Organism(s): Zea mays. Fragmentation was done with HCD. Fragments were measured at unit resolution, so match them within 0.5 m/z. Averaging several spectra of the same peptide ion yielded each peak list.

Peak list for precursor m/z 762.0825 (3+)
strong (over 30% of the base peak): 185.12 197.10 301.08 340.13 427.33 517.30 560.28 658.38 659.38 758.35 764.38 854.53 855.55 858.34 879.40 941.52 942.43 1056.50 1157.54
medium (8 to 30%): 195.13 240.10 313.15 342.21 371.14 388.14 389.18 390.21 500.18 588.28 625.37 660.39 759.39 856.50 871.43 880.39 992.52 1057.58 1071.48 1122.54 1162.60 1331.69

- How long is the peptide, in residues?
  21 residues in total.

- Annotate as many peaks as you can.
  [(389.18, "y3+ +ITR"), (195.13, "y3++"), (658.38, "y6+ +VGI"), (854.53, "y8+ +PV"), (941.52, "y9+ +S"), (1056.50, "y10+ +D"), (1157.54, "y11+ +T"), (185.12, "b2+ +AL"), (313.15, "b3+ +Q"), (588.28, "b5+ +QM(ox)"), (758.35, "b7+ +LG"), (871.43, "b8+ +L"), (500.18, "b9++ +Q"), (560.28, "a5+"), (764.38, "b14++ or y14++"), (659.38, "y6+ isotope"), (759.39, "b7+ isotope"), (855.55, "y8+ isotope"), (1057.58, "y10+ isotope")]

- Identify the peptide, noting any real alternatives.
  ALQQM(ox)LGLQQTDSPVVGIITR
Reliability: firm

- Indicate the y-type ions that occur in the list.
  y3, y6, y8, y9, y10 and y11.

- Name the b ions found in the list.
  b2, b3, b5, b7, b8 and b9.